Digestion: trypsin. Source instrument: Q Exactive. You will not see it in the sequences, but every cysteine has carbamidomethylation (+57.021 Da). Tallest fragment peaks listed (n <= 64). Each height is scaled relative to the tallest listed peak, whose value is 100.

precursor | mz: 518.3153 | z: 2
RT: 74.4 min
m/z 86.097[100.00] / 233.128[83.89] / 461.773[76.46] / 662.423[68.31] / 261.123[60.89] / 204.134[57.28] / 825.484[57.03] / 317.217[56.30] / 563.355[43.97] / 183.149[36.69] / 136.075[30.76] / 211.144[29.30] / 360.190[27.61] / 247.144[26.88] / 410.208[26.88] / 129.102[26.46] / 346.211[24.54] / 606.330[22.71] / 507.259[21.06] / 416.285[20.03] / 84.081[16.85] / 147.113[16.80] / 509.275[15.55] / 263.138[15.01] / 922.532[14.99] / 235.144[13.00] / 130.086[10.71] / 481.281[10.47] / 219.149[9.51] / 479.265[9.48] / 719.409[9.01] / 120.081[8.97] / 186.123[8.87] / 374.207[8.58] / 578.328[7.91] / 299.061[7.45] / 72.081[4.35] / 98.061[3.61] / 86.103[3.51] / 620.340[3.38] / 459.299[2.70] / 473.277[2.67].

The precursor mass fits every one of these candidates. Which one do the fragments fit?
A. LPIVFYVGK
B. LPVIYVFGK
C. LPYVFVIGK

C, namely LPYVFVIGK. Count of matched b and y ions: 6 for A, 6 for B and 14 for C.

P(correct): 0.99
Ions assigned: 147.113 (y(1)+), 204.134 (y(2)+), 317.217 (y(3)+), 416.285 (y(4)+), 563.355 (y(5)+), 662.423 (y(6)+), 825.484 (y(7)+), 922.532 (y(8)+), 461.773 (y(8)++), 211.144 (b(2)+), 374.207 (b(3)+), 473.277 (b(4)+), 620.340 (b(5)+), 719.409 (b(6)+), 129.102 (y(1)-H2O+), 130.086 (y(1)-NH3+), 186.123 (y(2)-H2O+), 183.149 (a(2)+), 346.211 (a(3)+), 219.149 (int. VF-CO), 233.128 (int. PY-CO), 235.144 (int. YV-CO), 247.144 (int. VF), 261.123 (int. PY), 263.138 (int. YV), 360.190 (int. PYV), 410.208 (int. YVF), 459.299 (int. VFVI), 507.259 (int. PYVF), 509.275 (int. YVFV), 606.330 (int. PYVFV), 72.081 (V immonium), 84.081 (K-NH3 immonium), 86.097 (L/I immonium), 120.081 (F immonium), 136.075 (Y immonium)